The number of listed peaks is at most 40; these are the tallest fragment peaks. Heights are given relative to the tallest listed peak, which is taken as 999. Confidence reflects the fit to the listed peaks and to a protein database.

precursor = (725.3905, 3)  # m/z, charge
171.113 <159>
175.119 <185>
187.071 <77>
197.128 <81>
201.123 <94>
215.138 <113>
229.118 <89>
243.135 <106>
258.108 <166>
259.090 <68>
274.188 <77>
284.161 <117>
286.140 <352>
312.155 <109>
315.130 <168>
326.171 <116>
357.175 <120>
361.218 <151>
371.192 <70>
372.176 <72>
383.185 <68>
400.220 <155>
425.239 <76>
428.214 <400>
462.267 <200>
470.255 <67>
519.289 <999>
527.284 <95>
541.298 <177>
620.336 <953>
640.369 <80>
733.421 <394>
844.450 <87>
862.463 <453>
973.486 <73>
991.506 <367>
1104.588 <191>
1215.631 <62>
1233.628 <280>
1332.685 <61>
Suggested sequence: GLDAAIVTTVELEELTGTSVR
Confidence: 0.99
Precursor mass error: +0.9 ppm
Bond coverage: 17 of 20
Measured neutral mass: 2173.150 Da
Assignments:
171.113 <159> [b(2)]
175.119 <185> [y(1)]
187.071 <77> [DA internal]
197.128 <81> [LT-H2O internal]
201.123 <94> [VT internal]
215.138 <113> [LT internal]
229.118 <89> [LD internal]
243.135 <106> [EL internal]
258.108 <166> [DAA internal]
259.090 <68> [?]
274.188 <77> [y(2)]
284.161 <117> [?]
286.140 <352> [b(3)]
312.155 <109> [?]
315.130 <168> [?]
326.171 <116> [?]
357.175 <120> [b(4)]
361.218 <151> [y(3)]
371.192 <70> [LDAA internal]
372.176 <72> [ELE internal]
383.185 <68> [?]
400.220 <155> [a(5)]
425.239 <76> [?]
428.214 <400> [b(5)]
462.267 <200> [y(4)]
470.255 <67> [?]
519.289 <999> [y(5)]
527.284 <95> [?]
541.298 <177> [b(6)]
620.336 <953> [y(6)]
640.369 <80> [b(7)]
733.421 <394> [y(7)]
844.450 <87> [y(8)-H2O]
862.463 <453> [y(8)]
973.486 <73> [y(9)-H2O]
991.506 <367> [y(9)]
1104.588 <191> [y(10)]
1215.631 <62> [y(11)-H2O]
1233.628 <280> [y(11)]
1332.685 <61> [?]

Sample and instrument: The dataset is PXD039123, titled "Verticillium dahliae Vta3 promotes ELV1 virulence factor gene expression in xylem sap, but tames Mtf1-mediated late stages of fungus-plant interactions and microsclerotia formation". The sample material stems from Verticillium dahliae JR2. Sample details: strain: JR2; material: mycelium; medium: potato dextrose medium; time: 5 days growth; extract: GFP-Trap pull-down eluate. Proteolysis: trypsin. The peptides were measured on Q Exactive HF. Processing: isotope clusters collapsed and converted to charge 1; other peaks left as measured.